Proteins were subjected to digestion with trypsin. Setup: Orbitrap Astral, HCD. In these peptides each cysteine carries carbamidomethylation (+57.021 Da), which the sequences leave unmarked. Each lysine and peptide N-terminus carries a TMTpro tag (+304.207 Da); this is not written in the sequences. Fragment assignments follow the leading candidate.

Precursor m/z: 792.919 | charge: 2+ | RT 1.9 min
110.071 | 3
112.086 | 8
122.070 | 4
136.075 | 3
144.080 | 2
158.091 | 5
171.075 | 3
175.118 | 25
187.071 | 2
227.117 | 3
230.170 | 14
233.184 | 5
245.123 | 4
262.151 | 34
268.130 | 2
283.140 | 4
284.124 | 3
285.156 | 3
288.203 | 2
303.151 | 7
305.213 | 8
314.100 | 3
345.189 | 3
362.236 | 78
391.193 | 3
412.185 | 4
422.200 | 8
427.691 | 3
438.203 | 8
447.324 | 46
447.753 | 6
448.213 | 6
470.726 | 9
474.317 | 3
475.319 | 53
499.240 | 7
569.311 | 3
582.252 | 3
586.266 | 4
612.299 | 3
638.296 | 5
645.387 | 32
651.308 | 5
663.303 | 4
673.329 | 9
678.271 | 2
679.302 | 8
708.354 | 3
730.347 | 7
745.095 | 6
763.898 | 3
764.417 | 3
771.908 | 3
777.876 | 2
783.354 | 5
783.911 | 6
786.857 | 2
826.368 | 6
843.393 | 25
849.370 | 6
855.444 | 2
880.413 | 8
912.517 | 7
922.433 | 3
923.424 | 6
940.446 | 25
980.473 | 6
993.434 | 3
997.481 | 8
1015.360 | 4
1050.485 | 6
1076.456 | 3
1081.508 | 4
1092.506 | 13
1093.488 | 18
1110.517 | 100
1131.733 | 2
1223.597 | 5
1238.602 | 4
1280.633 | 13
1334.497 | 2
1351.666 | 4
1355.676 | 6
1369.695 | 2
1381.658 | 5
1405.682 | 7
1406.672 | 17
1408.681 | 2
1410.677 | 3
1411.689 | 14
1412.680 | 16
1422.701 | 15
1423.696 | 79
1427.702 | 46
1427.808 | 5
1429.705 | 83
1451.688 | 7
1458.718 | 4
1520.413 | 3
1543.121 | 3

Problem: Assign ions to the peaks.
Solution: 112.086 -> imm. R-NH3 | 158.091 -> y1-NH3 | 171.075 -> P[Oxidation]G internal | 175.118 -> y1 | 187.071 -> GE internal | 245.123 -> y2-NH3 | 262.151 -> y2 | 268.130 -> P[Oxidation]GP internal | 283.140 -> GPQ internal | 305.213 -> whole tag | 362.236 -> b1 | 391.193 -> y3 | 412.185 -> PQGE internal | 422.200 -> y8++ | 447.324 -> a2 | 448.213 -> y4 | 470.726 -> y9++ | 475.319 -> b2 | 499.240 -> y10++ | 582.252 -> P[Oxidation]GPQGE internal | 612.299 -> y12++ | 645.387 -> b4 | 673.329 -> y6 | 730.347 -> y7 | 783.911 -> parent-H2O++ | 826.368 -> y8-NH3 | 843.393 -> y8 | 912.517 -> b7 | 922.433 -> y9-H2O | 923.424 -> y9-NH3 | 940.446 -> y9 | 1092.506 -> y11-H2O | 1093.488 -> y11-NH3 | 1110.517 -> y11 | 1223.597 -> y12

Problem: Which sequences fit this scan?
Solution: GLP[Oxidation]GPP[Oxidation]GPQGESR
Probability: 0.90
Other candidates: none close

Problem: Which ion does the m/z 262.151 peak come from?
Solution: At m/z 262.151: y2, corresponding to the last 2 residues (SR), charge 1+.

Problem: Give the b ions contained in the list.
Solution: b1, b2, b4 and b7.

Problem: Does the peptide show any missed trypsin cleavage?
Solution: No site was missed.